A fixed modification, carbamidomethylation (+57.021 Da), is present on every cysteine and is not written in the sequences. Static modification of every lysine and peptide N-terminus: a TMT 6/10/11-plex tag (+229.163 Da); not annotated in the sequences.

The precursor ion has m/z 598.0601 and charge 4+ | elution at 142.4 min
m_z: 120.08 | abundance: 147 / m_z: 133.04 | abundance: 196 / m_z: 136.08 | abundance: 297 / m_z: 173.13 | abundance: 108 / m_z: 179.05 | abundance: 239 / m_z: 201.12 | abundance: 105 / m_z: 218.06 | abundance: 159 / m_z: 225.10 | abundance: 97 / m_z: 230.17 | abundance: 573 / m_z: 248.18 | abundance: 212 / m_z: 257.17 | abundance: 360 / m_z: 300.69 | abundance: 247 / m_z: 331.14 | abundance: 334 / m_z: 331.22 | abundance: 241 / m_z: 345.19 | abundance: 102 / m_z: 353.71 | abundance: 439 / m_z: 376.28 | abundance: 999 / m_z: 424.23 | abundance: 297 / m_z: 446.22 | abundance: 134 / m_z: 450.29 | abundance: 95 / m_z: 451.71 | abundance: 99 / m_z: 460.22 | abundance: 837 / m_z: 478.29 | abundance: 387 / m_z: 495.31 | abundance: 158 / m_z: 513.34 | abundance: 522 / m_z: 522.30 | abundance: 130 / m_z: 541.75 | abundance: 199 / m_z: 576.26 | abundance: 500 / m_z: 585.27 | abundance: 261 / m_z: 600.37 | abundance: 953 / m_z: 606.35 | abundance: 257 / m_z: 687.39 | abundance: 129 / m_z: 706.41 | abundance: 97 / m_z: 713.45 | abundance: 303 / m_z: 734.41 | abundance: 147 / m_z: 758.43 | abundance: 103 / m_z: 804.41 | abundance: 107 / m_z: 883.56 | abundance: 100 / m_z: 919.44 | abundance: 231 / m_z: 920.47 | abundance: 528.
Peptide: TFQM(+15.99)DDYSLCGLISHK, highly likely
Calculated mass: 2388.1859 Da; Bond coverage: 9 of 15; From protein: von Willebrand factor A domain-containing protein 5A (VWA5A, O00534); Residues whose order the peaks leave open: M4-L9, G11-L12
Fragment annotation: 120.08 (F immonium), 133.04 (C(cam) immonium), 136.08 (Y immonium), 173.13 (SL-CO internal), 201.12 (SL internal), 218.06 (CG internal), 225.10 (SH internal), 230.17 (cleaved tag), 257.17 (y2++), 300.69 (y3++), 331.14 (LCG internal), 331.22 (b1+), 376.28 (y1+), 450.29 (a2+), 478.29 (b2+), 513.34 (y2+), 522.30 (y7++), 600.37 (y3+), 606.35 (b3+), 713.45 (y4+), 804.41 (b5-CH4SO+), 883.56 (y6+), 919.44 (b6-CH4SO+)

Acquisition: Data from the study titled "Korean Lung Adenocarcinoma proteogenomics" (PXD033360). The biological source of the sample is Homo sapiens. Sample conditions: material: lung tissue; clinical group: never-smoker lung adenocarcinoma without EGFR or ALK alteration; extract: tryptic peptides, high-pH reversed-phase fraction, global proteome; fraction: 8. Digestion enzyme: trypsin. The instrument in this experiment was Q Exactive; ions were fragmented by HCD.